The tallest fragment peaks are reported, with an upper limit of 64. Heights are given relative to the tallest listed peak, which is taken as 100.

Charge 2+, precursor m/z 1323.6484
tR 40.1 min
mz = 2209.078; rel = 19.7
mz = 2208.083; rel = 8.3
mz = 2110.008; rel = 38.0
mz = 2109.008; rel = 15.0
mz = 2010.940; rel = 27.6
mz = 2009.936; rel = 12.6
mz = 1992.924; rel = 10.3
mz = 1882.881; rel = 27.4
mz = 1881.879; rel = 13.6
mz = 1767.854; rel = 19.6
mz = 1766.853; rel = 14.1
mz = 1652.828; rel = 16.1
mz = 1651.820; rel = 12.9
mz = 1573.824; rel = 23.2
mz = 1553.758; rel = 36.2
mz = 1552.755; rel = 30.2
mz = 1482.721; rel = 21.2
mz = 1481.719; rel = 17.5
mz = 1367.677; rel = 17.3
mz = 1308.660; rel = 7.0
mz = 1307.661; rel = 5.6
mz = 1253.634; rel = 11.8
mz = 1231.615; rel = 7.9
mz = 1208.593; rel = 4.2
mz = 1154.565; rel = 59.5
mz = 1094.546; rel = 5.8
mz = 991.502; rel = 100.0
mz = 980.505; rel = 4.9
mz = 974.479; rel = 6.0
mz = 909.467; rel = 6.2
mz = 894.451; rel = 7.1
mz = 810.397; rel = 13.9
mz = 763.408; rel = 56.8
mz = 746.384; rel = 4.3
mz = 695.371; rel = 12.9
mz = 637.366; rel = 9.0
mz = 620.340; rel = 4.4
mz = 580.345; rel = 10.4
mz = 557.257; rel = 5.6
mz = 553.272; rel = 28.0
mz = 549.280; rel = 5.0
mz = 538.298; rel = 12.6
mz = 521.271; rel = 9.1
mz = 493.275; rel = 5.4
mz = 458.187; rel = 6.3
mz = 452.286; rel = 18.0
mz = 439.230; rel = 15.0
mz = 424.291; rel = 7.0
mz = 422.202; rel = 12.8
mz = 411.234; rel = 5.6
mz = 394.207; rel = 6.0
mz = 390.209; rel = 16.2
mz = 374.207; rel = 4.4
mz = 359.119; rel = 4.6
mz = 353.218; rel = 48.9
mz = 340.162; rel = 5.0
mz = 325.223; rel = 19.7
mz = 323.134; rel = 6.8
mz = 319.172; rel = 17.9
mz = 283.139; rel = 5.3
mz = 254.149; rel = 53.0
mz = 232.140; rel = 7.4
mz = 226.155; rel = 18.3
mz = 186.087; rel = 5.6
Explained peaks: {"232.140": "y2", "319.172": "y3", "390.209": "y4", "553.272": "y5", "763.408": "y7", "894.451": "y8", "991.502": "y9", "1154.565": "y10", "1253.634": "y11", "1367.677": "y12", "1481.719": "y13", "1552.755": "y14", "1651.820": "y15", "1766.853": "y16", "1881.879": "y17", "2009.936": "y18", "2109.008": "y19", "2208.083": "y20", "186.087": "b2", "283.139": "b3", "340.162": "b4", "439.230": "b5", "538.298": "b6", "637.366": "b7", "1094.546": "b11", "746.384": "y7-17", "974.479": "y9-17", "1992.924": "y18-17", "323.134": "b4-17", "422.202": "b5-17", "521.271": "b6-17", "620.340": "b7-17", "411.234": "a5", "254.149": "int PGV", "353.218": "int PGVV", "359.119": "int QDD", "374.207": "int PIY", "452.286": "int PGVVV", "458.187": "int VQDD", "580.345": "int PGVVVQ", "1482.721": "y13 isotope", "1553.758": "y14 isotope", "1652.828": "y15 isotope", "1767.854": "y16 isotope", "1882.881": "y17 isotope", "2010.940": "y18 isotope", "2209.078": "y20 isotope"}
Proposed peptide: NAPGVVVQDDVANNVYPMPIYASGR - very strong
Mods: none
Precursor mass error: -3.2 ppm
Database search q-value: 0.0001
Protein: Aspartate-semialdehyde dehydrogenase (asd, A3DE16)
Location: 260-284
Precursor neutral mass: 2645.282 Da
Stretches of unproven order: N1-A2, P19-I20, G24-R25

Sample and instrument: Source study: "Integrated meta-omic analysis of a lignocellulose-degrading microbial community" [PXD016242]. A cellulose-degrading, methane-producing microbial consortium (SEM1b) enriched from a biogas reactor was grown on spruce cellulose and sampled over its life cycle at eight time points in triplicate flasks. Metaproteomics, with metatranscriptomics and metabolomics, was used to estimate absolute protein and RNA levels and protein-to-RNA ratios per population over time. Sample conditions: organism: SEM1b microbial consortium (Ruminiclostridium thermocellum, Coprothermobacter proteolyticus, Methanothermobacter thermautotrophicus and others); material: cells from culture; medium: spruce cellulose medium; time: 13 h. Proteolysis was carried out with trypsin. Tandem mass spectra were obtained on Q Exactive by means of HCD fragmentation.